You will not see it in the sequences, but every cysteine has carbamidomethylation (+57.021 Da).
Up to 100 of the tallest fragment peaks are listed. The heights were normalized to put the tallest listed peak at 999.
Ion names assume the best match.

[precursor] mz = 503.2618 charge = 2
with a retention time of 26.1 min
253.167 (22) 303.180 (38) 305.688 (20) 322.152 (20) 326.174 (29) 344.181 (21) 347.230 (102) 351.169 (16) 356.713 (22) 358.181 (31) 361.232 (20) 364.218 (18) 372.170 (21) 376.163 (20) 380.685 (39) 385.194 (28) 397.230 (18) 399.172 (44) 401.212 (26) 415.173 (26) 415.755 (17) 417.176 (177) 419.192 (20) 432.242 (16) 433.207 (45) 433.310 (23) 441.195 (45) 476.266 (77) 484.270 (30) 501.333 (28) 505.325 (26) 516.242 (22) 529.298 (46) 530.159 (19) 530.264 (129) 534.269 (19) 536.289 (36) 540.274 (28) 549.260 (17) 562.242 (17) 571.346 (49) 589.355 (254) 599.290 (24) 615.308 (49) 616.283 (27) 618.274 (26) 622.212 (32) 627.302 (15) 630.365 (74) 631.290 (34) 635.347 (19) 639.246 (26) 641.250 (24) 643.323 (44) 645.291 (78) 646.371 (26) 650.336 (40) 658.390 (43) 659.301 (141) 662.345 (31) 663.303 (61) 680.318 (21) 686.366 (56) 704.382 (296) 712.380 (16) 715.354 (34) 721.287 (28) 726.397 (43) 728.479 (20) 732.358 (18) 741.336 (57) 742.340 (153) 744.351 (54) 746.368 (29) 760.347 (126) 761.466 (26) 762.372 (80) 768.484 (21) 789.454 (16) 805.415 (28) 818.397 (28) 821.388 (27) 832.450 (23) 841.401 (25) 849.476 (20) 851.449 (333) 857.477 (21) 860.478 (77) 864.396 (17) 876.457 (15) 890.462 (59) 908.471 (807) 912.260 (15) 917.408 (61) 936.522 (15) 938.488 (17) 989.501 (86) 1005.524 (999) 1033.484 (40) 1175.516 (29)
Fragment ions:
| m/z | ion |
|---|---|
| 347.230 | y3 +TVK |
| 476.266 | y4 +E |
| 589.355 | y5 +L |
| 704.382 | y6 +D |
| 851.449 | y7 +F |
| 908.471 | y8 +G |
| 417.176 | b4 |
| 530.264 | b5 +L |
| 659.301 | b6 +E |
| 760.347 | b7 +T |
| 571.346 | y5-H2O |
| 686.366 | y6-H2O |
| 344.181 | y6-NH3²⁺ |
| 890.462 | y8-H2O |
| 742.340 | b7-H2O |
| 841.401 | b8-H2O |
| 732.358 | a7 |
| 1005.524 | parent |
| 433.207 | internal GFDL |
Likeliest peptide: PGFDLETVK
Reliability: highly likely
Formula: C46H72N10O15
Monoisotopic mass: 1004.5179 Da
Matched intensity: 61%
Bond coverage: 7 of 8
Protein: Asparagine synthetase [glutamine-hydrolyzing] (Asns, Q61024)
Protein positions: 224-232
Measured neutral mass: 1004.509 Da
Stretches of unproven order: V8-K9

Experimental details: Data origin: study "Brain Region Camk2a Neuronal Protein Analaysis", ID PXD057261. The sample derives from Mus musculus. The sample: extract: BONCAT-labelled protein enrichment (DBCO beads). Digestion of the proteins employed trypsin. MS/MS acquired on timsTOF Pro.